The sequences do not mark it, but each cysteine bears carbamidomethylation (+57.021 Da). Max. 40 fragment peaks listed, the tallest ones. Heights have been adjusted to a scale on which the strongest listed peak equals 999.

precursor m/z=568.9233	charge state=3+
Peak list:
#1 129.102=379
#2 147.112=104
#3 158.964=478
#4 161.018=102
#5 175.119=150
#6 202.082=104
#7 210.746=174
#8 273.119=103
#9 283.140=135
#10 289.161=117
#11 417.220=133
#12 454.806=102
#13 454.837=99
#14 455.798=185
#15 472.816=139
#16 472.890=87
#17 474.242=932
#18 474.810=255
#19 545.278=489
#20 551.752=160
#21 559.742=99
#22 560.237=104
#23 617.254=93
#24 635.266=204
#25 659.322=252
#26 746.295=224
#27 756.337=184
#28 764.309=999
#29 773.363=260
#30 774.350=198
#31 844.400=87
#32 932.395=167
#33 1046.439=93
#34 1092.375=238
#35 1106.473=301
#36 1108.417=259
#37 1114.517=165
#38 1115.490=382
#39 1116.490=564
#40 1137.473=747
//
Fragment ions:
175.119	y1
289.161	y2
417.220	y3
474.242	y4
545.278	y5
659.322	y6
773.363	y7
844.400	y8
635.266	b5
764.309	b6
932.395	b8
1046.439	b9
756.337	y7-NH3
617.254	b5-H2O
746.295	b6-H2O
283.140	PAN internal
Best hit: KFDEDEPANNAGQNR
Match probability: 99%
Runners-up: n/a
PTMs: none | Calculated mass: 1703.7499 Da | Error: -1.1 ppm | Intensity explained: 45% | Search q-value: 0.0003 | Source protein: Uncharacterized protein (NVIE_027010, A0A060HNE0) | Precursor neutral mass: 1703.748 Da | Order taken from the database: K1-D5

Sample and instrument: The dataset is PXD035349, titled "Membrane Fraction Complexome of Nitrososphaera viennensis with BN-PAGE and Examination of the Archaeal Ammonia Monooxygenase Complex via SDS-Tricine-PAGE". Sample species: Nitrososphaera viennensis EN76. Recorded for this sample: strain: EN76; material: membrane fraction; medium: freshwater medium with ammonium chloride and pyruvate; setting: continuous bioreactor culture; extract: n-dodecyl-beta-D-maltoside solubilised membrane proteins, gel bands. Proteolytic enzyme: trypsin. Spectrometer: Q Exactive HF. Where isotope peaks gave a fragment's charge, it was converted to its singly charged m/z.